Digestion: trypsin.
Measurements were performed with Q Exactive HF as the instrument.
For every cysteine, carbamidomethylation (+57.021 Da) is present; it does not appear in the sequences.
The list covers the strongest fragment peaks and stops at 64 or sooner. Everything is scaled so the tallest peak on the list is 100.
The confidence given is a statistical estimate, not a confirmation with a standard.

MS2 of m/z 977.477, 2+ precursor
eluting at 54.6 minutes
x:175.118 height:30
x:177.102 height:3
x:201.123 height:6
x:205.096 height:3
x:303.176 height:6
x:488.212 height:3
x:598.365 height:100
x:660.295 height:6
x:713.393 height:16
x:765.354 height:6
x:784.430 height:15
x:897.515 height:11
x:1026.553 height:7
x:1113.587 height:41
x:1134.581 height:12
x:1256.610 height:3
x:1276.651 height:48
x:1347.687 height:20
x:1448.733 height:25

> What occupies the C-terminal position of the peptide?
R (arginine).

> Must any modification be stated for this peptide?
Yes, as follows: oxidation on M2.

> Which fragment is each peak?
175.118: y1+ +R; 303.176: y2+ +Q; 598.365: y5+ +PVV; 713.393: y6+ +D; 784.430: y7+ +A; 897.515: y8+ +L; 1026.553: y9+ +E; 1113.587: y10+ +S; 1276.651: y11+ +Y; 1347.687: y12+ +A; 1448.733: y13+ +T

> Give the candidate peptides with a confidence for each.
1. GM[Oxidation]ETATAYSELADPVVQR	90%

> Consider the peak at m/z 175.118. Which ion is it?
The peak at m/z 175.118 is assigned to y1+, which represents the last residue (R), charge 1+.

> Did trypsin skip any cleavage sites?
No missed sites.